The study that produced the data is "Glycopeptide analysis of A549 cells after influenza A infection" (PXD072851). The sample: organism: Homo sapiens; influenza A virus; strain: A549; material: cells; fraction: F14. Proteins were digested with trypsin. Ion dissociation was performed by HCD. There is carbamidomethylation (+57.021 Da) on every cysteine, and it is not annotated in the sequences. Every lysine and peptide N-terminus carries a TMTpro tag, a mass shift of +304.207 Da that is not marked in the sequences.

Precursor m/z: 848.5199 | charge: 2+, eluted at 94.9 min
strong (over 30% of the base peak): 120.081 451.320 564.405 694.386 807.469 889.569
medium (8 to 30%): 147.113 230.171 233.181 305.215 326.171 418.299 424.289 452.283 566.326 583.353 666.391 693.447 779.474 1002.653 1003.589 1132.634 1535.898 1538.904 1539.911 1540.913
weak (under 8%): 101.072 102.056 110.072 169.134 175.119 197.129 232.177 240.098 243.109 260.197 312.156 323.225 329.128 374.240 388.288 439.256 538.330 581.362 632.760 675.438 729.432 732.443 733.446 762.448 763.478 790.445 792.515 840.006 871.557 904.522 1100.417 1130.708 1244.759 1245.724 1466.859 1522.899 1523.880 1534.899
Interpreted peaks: 451.32 -> y1, 564.41 -> y2, 693.45 -> y3, 792.52 -> y4, 889.57 -> y5, 1002.65 -> y6, 1130.71 -> y7, 1244.76 -> y8, 452.28 -> b1, 566.33 -> b2, 694.39 -> b3, 807.47 -> b4, 904.52 -> b5, 1003.59 -> b6, 1132.63 -> b7, 1245.72 -> b8, 675.44 -> y3-18, 871.56 -> y5-18, 790.45 -> b4-17, 424.29 -> a1, 538.33 -> a2, 666.39 -> a3, 779.47 -> a4, 840.01 -> prec-17^2, 169.13 -> PV-28 internal, 197.13 -> PV internal, 243.11 -> NQ internal, 326.17 -> PVE internal, 439.26 -> LPVE internal, 101.07 -> Imm-Q, 102.06 -> Imm-E, 120.08 -> Imm-F, 305.22 -> whole tag
Best candidate: FNQLPVELK
Chance of being right: 0.99
Molecular formula: C67[13C]14H132N14[15N]4O20; Precursor error: +2.1 ppm; Share of listed intensity explained: 76%; Backbone bonds with an ion: 8 of 8; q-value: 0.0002; Source protein: Palmitoyl-protein thioesterase ABHD10, mitochondrial (ABHD10, Q9NUJ1); Residues the ladder does not order: none